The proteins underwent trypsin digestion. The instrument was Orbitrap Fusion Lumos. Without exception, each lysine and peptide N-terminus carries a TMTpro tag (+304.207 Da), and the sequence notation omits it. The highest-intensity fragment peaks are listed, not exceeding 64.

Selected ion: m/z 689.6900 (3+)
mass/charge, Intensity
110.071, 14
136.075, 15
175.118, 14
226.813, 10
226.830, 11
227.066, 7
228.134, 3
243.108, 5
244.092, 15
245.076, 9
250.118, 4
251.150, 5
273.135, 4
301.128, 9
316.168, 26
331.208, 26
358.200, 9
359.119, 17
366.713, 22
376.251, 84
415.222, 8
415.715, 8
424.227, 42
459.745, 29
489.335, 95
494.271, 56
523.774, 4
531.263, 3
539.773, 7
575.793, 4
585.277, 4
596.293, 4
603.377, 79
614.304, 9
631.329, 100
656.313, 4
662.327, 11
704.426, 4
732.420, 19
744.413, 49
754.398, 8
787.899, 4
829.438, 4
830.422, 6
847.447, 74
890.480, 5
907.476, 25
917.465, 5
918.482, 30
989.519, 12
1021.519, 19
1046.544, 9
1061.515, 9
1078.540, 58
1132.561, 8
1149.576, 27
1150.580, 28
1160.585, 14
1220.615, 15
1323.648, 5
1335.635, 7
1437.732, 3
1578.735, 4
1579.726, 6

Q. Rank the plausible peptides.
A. {"AINEDAAGNYIHYGVR": "secure"}

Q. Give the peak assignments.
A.
imm. H 110.071
imm. Y 136.075
y1 175.118
int ED-H2O 227.066
int IN 228.134
int AGN 243.108
int NE 244.092
int ED 245.076
int IH 251.150
int HY-CO 273.135
int HY 301.128
y5++ 316.168
y3 331.208
int NED 359.119
b1 376.251
b2 489.335
y4 494.271
y9-NH3++ 531.263
y9++ 539.773
b3 603.377
y5-NH3 614.304
y5 631.329
a4 704.426
b4 732.420
y6 744.413
b5-H2O 829.438
b5-NH3 830.422
b5 847.447
y7 907.476
b6 918.482
b7 989.519
y8 1021.519
b8 1046.544
y9-NH3 1061.515
y9 1078.540
y10-NH3 1132.561
y10 1149.576
y10 iso1 1150.580
b9 1160.585
y11 1220.615
b10 1323.648
y12 1335.635
y14 1578.735
y14 iso1 1579.726

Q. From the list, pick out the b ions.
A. b1, b2, b3, b4, b5, b6, b7, b8, b9 and b10.

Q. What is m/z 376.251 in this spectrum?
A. For m/z 376.251, the assignment is b1: the first residue (A), charge 1+.

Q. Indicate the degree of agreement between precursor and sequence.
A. theoretical_mz=689.6908; error=-1.2 ppm.